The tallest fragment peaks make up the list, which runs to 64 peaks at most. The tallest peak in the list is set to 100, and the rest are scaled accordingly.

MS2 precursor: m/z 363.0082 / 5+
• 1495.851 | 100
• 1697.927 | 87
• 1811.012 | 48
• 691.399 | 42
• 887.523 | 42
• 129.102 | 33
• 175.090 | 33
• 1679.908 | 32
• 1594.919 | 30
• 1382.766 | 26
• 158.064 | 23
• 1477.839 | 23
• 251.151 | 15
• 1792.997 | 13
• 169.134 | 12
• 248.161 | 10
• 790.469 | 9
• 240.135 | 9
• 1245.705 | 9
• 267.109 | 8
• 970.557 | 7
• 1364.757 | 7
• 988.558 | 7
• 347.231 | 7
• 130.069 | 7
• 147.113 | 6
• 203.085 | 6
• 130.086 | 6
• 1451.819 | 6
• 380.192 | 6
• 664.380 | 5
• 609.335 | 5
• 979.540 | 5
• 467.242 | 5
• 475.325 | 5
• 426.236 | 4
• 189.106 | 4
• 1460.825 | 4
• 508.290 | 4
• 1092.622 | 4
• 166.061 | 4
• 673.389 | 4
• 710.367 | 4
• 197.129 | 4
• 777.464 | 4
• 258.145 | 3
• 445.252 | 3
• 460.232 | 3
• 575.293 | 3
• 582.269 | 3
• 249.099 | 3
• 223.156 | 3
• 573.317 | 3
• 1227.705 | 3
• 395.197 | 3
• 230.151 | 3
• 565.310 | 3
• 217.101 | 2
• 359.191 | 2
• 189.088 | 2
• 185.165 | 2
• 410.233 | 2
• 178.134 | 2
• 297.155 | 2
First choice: LCVLHEKTPVSEKVTK
Match probability: 99%
Calculated mass: 1810.0023 Da | Matched intensity: 83% | Order not fixed by the main ion series: E6-T8, S11-E12
Identified fragments: 129.102 [y1-18], 130.086 [y1-17], 147.113 [y1], 169.134 [int PV-28], 175.090 [int CV-28], 189.106 [a2], 197.129 [int PV], 203.085 [int CV], 217.101 [b2], 223.156 [int LH-28], 230.151 [y2-18], 240.135 [int EK-18], 248.161 [y2], 249.099 [int HE-18], 251.151 [int LH], 258.145 [int EK], 267.109 [int HE], 347.231 [y3], 359.191 [int EKT], 380.192 [int LHE], 475.325 [y4], 508.290 [int LHEK], 673.389 [y6-18], 691.399 [y6], 790.469 [y7], 887.523 [y8], 970.557 [y9-18], 1227.705 [y11-18], 1245.705 [y11], 1364.757 [y12-18], 1382.766 [y12], 1477.839 [y13-18], 1495.851 [y13], 1594.919 [y14], 1679.908 [y15-18], 1697.927 [y15], 1811.012 [precursor]

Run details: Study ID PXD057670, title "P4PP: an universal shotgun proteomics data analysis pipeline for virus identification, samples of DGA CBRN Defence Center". Sample conditions: strain: Vero; material: cell culture supernatant; extract: SP3 bead-based trypsin digest. Peptides were generated by digestion with trypsin. Recorded on Q Exactive.